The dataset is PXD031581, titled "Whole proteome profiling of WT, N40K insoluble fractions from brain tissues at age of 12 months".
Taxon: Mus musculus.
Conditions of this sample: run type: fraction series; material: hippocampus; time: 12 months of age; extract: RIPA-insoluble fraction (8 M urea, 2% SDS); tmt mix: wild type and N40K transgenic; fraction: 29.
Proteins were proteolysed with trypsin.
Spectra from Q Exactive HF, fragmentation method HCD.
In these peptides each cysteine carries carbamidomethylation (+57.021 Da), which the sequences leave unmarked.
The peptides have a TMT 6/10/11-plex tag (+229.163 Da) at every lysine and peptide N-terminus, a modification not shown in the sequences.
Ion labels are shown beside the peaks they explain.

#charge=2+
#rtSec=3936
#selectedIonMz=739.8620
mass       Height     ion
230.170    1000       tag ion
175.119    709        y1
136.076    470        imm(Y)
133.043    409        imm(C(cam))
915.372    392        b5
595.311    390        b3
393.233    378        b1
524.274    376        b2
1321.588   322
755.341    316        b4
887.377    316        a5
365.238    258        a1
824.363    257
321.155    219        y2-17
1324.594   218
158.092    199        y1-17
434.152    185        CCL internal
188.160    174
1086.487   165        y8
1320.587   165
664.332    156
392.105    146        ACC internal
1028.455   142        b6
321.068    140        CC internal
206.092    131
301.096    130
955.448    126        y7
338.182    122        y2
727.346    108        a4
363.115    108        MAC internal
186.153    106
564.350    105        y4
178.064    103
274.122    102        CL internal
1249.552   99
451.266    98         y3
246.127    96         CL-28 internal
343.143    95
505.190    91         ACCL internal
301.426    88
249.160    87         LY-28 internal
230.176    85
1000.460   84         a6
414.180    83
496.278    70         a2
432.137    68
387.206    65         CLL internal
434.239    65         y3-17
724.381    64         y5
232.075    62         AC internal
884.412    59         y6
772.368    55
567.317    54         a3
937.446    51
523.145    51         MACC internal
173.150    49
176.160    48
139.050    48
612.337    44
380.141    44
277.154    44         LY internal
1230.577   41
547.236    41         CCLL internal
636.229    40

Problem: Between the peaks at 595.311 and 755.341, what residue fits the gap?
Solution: The gap is 160.030, which matches cysteine (C) with carbamidomethylation, residue mass 160.031.

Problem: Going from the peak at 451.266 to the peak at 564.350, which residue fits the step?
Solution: The difference is 113.084, which corresponds to leucine or isoleucine (L/I), residue mass 113.084.

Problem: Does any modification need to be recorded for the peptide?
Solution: No, none to report.

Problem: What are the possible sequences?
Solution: {"YMACCLLYR": "99%"}